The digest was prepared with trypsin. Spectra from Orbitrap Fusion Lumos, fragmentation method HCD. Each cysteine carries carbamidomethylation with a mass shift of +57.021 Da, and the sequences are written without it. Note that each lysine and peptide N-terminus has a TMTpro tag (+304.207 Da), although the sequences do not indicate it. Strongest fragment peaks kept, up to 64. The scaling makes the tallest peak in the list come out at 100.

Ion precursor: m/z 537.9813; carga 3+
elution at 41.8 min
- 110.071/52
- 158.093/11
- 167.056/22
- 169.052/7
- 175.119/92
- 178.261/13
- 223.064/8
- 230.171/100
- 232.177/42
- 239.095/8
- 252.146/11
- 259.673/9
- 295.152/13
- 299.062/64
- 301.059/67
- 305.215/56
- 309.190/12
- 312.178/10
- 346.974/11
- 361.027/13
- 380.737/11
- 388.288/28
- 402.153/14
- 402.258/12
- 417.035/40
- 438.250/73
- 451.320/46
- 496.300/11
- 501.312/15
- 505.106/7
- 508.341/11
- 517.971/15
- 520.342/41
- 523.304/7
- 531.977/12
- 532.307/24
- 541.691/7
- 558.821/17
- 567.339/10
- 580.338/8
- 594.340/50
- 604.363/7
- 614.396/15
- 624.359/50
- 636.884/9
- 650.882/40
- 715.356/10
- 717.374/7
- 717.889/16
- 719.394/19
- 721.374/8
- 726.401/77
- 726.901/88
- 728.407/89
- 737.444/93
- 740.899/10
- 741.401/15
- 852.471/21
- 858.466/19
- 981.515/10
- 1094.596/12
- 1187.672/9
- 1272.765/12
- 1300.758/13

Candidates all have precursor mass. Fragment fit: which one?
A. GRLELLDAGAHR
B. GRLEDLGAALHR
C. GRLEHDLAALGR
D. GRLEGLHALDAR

B, which is GRLEDLGAALHR.

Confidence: high, 99%
Interpreted peaks:
175.119: y1
312.178: y2
496.300: y4
567.339: y5
624.359: y6
737.444: y7
852.471: y8
981.515: y9
1094.596: y10
259.673: b2(2+)
380.737: b4(2+)
438.250: b5(2+)
523.304: b7(2+)
558.821: b8(2+)
1187.672: b9
594.340: b9(2+)
1300.758: b10
650.882: b10(2+)
158.093: y1-NH3
295.152: y2-NH3
501.312: b2-NH3
614.396: b3-NH3
858.466: b5-NH3
1272.765: a10
531.977: parent-H2O(3+)
532.307: parent-NH3(3+)
110.071: immonium H
305.215: tag ion